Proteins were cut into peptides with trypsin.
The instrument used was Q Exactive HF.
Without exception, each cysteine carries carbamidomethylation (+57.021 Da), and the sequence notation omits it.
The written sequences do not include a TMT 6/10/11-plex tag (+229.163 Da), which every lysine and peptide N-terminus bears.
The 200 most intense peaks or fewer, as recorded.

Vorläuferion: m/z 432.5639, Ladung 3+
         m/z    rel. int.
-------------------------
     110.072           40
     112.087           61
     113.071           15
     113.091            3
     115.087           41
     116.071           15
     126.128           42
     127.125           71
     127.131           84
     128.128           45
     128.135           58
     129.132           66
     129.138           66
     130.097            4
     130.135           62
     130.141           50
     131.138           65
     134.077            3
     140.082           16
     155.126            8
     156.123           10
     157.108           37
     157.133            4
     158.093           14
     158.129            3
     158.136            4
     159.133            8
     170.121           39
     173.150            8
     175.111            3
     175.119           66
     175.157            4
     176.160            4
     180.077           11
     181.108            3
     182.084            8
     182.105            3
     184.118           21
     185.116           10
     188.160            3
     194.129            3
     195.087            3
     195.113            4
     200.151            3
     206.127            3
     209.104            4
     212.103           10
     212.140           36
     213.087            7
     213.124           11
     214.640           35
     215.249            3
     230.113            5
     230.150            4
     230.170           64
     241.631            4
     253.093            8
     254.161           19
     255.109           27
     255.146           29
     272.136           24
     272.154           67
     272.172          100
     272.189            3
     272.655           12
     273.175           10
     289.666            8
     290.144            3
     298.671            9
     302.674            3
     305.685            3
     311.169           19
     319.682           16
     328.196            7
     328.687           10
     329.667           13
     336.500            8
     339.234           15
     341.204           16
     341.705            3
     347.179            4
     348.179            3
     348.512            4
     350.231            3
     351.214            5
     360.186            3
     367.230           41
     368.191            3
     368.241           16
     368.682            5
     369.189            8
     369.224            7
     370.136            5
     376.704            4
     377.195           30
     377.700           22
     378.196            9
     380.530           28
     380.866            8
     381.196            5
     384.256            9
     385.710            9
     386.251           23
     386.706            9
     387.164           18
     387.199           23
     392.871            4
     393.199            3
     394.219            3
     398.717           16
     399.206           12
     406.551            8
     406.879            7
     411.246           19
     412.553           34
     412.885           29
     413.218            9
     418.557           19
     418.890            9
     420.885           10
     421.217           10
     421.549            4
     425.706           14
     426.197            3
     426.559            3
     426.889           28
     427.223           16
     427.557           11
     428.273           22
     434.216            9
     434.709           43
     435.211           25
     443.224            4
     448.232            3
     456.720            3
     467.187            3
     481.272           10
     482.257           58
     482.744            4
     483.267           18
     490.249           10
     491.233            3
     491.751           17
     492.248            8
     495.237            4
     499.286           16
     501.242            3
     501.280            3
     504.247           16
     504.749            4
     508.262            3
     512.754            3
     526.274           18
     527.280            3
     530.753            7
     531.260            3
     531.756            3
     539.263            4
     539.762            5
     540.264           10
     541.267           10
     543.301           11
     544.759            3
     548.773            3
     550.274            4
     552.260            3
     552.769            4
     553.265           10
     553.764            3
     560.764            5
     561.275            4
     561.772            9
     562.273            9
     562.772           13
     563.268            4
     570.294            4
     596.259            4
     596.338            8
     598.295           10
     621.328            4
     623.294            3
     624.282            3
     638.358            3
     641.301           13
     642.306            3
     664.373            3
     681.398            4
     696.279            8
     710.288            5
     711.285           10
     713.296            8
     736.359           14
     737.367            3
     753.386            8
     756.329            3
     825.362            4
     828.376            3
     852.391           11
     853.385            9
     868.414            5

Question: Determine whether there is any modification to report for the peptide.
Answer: Modifications to report: none.

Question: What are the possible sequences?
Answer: HDRDDRPR [0.99]

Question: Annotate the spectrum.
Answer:
- y2, 272.17
- reporter ion, 127.13
- reporter ion, 127.13
- y4(2+), 272.15
- y1, 175.12
- reporter ion, 129.14
- reporter ion, 129.13
- reporter ion, 131.14
- tag ion, 230.17
- reporter ion, 130.14
- immonium R-NH3, 112.09
- b2, 482.26
- reporter ion, 128.14
- reporter ion, 130.14
- reporter ion, 128.13
- b5(2+), 434.71
- reporter ion, 126.13
- b1, 367.23
- immonium H, 110.07
- y1-H2O, 157.11
- y3(2+), 214.64
- b4(2+), 377.20
- y2-NH3, 255.15
- parent-NH3(3+), 426.89
- b5(2+) isotope, 435.21
- DR internal, 272.14
- b4(2+) isotope, 377.70
- y3, 428.27
- b1(2+), 184.12
- y2-H2O, 254.16
- y3-NH3, 411.25
- b3-NH3(2+), 311.17
- DRD internal, 387.16
- y4-NH3, 526.27
- b3(2+), 319.68
- b6-NH3(2+), 504.25
- y6-H2O(2+), 398.72
- parent-NH3(3+) isotope, 427.22
- a1, 339.23
- y1-NH3, 158.09
- b5-H2O(2+), 425.71
- b4-NH3, 736.36
- y5-NH3, 641.30
- y5(2+), 329.67
- y4(2+) isotope, 272.66
- y6-NH3(2+), 399.21
- y4, 543.30
- parent-NH3(3+) 2nd isotope, 427.56
- y2 isotope, 273.18
- b4, 753.39
- DRP internal, 369.19
- b5, 868.41
- b4-NH3(2+), 368.68
- b7-NH3(2+), 552.77
- b2(2+), 241.63
- b6-NH3(2+) isotope, 504.75
- b3-NH3, 621.33
- b3, 638.36
- y7-NH3(2+), 456.72
- y3-NH3(2+), 206.13
- y4-NH3 isotope, 527.28
- b4-H2O(2+), 368.19
- y5-NH3 isotope, 642.31
- b4-NH3 isotope, 737.37
- parent-H2O(3+), 426.56
- b5-NH3(2+), 426.20
- immonium R-NH3 isotope, 113.09

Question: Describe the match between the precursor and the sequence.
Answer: The calculated m/z equals 432.5637; accordingly, the error equals +0.4 ppm.